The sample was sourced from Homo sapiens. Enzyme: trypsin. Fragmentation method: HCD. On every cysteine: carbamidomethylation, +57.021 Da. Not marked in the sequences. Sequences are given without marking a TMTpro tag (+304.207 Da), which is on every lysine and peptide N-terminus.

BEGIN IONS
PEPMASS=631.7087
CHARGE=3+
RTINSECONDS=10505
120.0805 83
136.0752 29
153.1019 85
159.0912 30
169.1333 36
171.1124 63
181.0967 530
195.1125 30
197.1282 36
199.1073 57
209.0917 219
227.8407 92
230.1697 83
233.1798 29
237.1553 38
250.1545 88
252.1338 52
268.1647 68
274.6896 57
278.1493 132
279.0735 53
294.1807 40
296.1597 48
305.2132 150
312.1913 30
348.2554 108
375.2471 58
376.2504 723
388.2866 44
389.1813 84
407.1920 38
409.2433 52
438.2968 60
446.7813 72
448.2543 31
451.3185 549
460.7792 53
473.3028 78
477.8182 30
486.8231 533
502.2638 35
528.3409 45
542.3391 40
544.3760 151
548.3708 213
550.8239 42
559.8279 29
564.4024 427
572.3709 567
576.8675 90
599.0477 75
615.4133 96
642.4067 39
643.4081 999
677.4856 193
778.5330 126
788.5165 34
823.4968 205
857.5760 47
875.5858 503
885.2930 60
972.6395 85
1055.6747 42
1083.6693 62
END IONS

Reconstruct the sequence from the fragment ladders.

A precursor at m/z 631.7087 with charge 3+ means a neutral mass of 1892.104 Da.

y series | from C-terminus | start H2O + H+ (19.018):
y1 451.3185: +432.3007 = K(+304.21)
y2 564.4024: +113.0839 = L/I
y3 677.4856: +113.0832 = L/I
y4 778.5330: +101.0474 = T
y5 875.5858: +97.0528 = P
y6 972.6395: +97.0537 = P
Gap between the last y ion and the whole peptide (MH+): 920.47 = unidentified residues

Beginning at a proton (1.007), read the b ions from the N-terminus:
b1 376.2504: +375.2431 = A with the terminal +304.21
b2 473.3028: +97.0524 = P
b3 572.3709: +99.0681 = V
b4 643.4081: +71.0372 = A

b 643.4081 plus y 972.6395 differs from the neutral mass plus two protons by 278.07 = a mass that would fit D + Y, or M + M(+15.99)

These steps get as far as APVA(278.07 Da)PPTLLK, leaving the gaps open. Any L could be I.

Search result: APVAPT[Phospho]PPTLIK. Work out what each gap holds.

- PT[Phospho]: calculated 278.067, observed 278.07
Calculated mass 1892.103 Da; observed 1892.104 Da.

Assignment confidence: 99%
Peak identities:
- 451.3185: y1
- 564.4024: y2
- 677.4856: y3
- 778.5330: y4
- 875.5858: y5
- 438.2968: y5^2
- 972.6395: y6
- 486.8231: y6^2
- 376.2504: b1
- 473.3028: b2
- 572.3709: b3
- 643.4081: b4
- 857.5760: y5-H2O
- 477.8182: y6-H2O^2
- 1055.6747: y7-H3PO4
- 528.3409: y7-H3PO4^2
- 576.8675: y8-H3PO4^2
- 823.4968: b6-H3PO4
- 348.2554: a1
- 544.3760: a3
- 615.4133: a4
- 599.0477: p-H3PO4^3
- 169.1333: int(PV-CO)
- 171.1124: int(VA)
- 181.0967: int(PT-H2O)
- 195.1125: int(PP)
- 197.1282: int(PV)
- 199.1073: int(PT)
- 268.1647: int(PVA)
- 278.1493: int(PPT-H2O)
- 279.0735: int(PT[Phospho])
- 294.1807: int(PTL-H2O)
- 296.1597: int(PPT)
- 312.1913: int(PTL)
- 409.2433: int(PPTL)
- 305.2132: intact tag